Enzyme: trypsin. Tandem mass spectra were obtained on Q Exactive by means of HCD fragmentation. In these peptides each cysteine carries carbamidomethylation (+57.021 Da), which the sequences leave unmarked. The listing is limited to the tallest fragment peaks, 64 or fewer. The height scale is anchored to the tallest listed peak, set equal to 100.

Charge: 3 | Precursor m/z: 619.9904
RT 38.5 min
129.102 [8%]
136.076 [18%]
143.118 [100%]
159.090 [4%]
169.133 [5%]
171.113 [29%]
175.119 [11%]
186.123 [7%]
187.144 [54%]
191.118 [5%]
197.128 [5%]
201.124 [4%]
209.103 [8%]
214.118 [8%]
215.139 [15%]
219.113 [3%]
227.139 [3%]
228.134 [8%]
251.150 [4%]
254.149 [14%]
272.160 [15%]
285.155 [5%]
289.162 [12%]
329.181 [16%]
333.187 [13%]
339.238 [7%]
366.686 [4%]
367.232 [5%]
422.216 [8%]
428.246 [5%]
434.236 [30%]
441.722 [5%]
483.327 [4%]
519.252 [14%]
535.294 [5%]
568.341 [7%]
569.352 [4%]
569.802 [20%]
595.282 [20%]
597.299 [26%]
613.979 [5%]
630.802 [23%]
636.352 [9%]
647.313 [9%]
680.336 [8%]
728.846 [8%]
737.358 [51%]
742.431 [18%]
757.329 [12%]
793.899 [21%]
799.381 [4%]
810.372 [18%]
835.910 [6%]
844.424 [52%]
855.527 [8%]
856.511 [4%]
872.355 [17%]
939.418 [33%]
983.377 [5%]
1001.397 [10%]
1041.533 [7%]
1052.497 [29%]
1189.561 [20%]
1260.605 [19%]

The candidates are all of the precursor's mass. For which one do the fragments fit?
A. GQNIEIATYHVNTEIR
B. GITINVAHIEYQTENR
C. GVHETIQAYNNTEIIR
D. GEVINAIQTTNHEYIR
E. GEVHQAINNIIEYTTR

B fits best.

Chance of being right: 90%
Labelled peaks: a2 (143.118), int. IT-CO (187.144), y14^2 (844.424), y12^2 (737.358), y7 (939.418), y8 (1052.497), b2 (171.113), y10^2 (630.802), y13^2 (793.899), y9^2 (595.282), y9 (1189.561), y10 (1260.605), immonium Y (136.076), y6 (810.372), int. TIN (329.181), b3 (272.160), int. IT (215.139), b3-H2O (254.149), y4 (519.252), y2 (289.162), y1 (175.119), y5 (647.313), int. IN (228.134), int. NVAH (422.216), int. AH (209.103), int. NV (214.118), y11^2 (680.336), y12-NH3^2 (728.846), int. NV-CO (186.123), y14-NH3^2 (835.910), precursor-H2O^3 (613.979), b4-H2O (367.232), int. NVA (285.155), int. IT-H2O (197.128), int. HI (251.150)